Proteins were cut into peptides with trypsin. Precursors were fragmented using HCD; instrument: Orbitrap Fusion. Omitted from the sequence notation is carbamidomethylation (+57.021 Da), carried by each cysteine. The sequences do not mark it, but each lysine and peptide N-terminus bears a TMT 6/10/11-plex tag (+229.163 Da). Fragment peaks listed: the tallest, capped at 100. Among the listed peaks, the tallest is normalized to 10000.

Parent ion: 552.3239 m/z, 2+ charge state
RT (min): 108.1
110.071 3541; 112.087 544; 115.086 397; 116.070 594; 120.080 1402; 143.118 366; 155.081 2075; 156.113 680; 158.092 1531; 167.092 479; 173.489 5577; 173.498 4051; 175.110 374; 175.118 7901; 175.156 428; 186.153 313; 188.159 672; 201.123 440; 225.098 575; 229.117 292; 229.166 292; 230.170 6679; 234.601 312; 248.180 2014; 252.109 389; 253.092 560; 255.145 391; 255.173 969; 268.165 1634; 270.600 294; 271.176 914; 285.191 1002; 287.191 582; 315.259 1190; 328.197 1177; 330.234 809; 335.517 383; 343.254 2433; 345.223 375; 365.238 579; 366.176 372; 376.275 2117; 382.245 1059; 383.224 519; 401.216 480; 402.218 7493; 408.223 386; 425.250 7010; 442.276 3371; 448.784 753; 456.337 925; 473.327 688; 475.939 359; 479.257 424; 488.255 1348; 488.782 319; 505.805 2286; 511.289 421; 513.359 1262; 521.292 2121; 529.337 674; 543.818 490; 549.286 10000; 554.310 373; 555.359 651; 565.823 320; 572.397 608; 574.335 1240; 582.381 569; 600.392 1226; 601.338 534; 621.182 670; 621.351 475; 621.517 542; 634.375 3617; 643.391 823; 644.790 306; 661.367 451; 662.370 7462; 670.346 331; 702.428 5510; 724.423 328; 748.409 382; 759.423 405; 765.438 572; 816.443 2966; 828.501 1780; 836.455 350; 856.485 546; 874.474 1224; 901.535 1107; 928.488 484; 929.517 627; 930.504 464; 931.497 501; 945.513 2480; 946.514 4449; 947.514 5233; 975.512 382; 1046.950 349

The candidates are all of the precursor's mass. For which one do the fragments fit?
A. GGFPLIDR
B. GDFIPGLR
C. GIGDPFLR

B, namely GDFIPGLR. b and y ion matches: 3 for A, 11 for B and 4 for C.

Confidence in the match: secure, 99%
Assigned peaks:
mz,ion
549.286,b3
175.118,y1
402.218,b2
662.370,b4
425.250,y4-NH3
230.170,whole tag
702.428,y6
634.375,a4
442.276,y4
816.443,b6
521.292,a3
155.081,PG internal
268.165,IPG internal
158.092,y1-NH3
120.080,immonium F
328.197,y3-NH3
271.176,y2-NH3
555.359,y5
287.191,b1
112.087,immonium R-NH3
759.423,b5
345.223,y3